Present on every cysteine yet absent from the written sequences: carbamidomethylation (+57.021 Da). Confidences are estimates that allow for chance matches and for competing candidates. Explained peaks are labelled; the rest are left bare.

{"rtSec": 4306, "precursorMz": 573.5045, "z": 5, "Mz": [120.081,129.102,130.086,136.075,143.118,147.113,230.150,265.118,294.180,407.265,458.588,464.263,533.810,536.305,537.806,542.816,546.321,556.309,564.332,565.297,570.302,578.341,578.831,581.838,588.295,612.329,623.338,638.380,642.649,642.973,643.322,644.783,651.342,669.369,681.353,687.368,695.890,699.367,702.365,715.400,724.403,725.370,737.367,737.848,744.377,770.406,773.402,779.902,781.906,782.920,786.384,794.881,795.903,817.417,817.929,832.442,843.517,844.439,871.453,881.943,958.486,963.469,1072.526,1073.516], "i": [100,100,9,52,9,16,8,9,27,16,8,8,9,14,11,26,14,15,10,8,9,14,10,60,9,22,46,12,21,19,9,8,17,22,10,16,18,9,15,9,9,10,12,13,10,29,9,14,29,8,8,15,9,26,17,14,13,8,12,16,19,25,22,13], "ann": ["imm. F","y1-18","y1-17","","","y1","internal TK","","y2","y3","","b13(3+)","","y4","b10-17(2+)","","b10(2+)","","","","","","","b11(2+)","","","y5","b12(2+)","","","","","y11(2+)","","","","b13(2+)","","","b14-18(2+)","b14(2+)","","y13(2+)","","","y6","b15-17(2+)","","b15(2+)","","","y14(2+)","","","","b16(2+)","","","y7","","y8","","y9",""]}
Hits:
1) KLGHASDRIIALDGDTKNSTFSEIFK | very strong, 99%
Elemental formula: C126H203N35O41
Calculated mass: 2862.4876 Da
Precursor mass error: -0.5 ppm
Protein: Transketolase (TKT, P29401)
Protein's organism: Homo sapiens
Measured neutral mass: 2862.486 Da

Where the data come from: Species of origin: Homo sapiens. Experimental condition: material: frontal cortex; clinical group: Alzheimer's disease. The peptides come from proteins digested with Lys-N. Data were collected with HCD fragmentation on Orbitrap Eclipse.